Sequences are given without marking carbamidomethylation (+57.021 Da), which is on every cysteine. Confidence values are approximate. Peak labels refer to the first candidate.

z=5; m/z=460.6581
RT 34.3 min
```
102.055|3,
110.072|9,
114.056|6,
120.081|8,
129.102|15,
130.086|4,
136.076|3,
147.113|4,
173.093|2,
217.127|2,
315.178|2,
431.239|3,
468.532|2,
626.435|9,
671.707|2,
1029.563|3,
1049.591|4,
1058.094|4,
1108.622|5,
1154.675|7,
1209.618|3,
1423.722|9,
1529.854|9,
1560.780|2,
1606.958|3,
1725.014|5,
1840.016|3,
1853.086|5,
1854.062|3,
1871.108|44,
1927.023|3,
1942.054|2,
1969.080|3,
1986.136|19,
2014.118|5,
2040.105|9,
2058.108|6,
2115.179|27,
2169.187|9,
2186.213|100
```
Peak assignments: 2186.213 y19, 1871.108 y16, 2115.179 y18, 1986.136 y17, 129.102 y1-H2O, 110.072 imm. H, 626.435 y5, 2169.187 y19-NH3, 114.056 b1, 1853.086 y16-H2O, 130.086 y1-NH3, 147.113 y1, 1058.094 y18^2+, 102.055 imm. E, 173.093 internal-AT
Leading candidate: [Acetyl]-AAEDPATRRVQVAEHPRLLK
Posterior probability: 0.90
Runners-up: none
PTMs: acetylation on the N-terminus
Chemical formula: C99H167N33O30
Precursor error: -0.7 ppm
Matched intensity: 70%
Bond coverage: 6 of 19
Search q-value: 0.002
Protein match: N-acetylgalactosamine kinase (Galk2, Q68FH4)
Species: Mus musculus
Measured neutral mass: 2298.254 Da
Residues whose order the peaks leave open: P5-H15, P16-L19

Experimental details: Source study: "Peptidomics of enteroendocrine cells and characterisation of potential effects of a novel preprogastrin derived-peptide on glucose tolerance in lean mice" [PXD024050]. Material from Mus musculus was analysed. Peptidomics of mouse enteroendocrine cells (FACS-purified NeuroD1/YFP-positive cells), gastrointestinal tissue and primary intestinal culture supernatants to identify novel gut-derived peptides. Designs include regional comparison along the gut, basal versus forskolin/IBMX/glucose-stimulated secretion, and lean versus high fat diet-fed mice. Selected candidate peptides were then tested in vivo for effects on glucose tolerance. No protease was used to prepare these peptides. What were the spectra measured on? Q Exactive.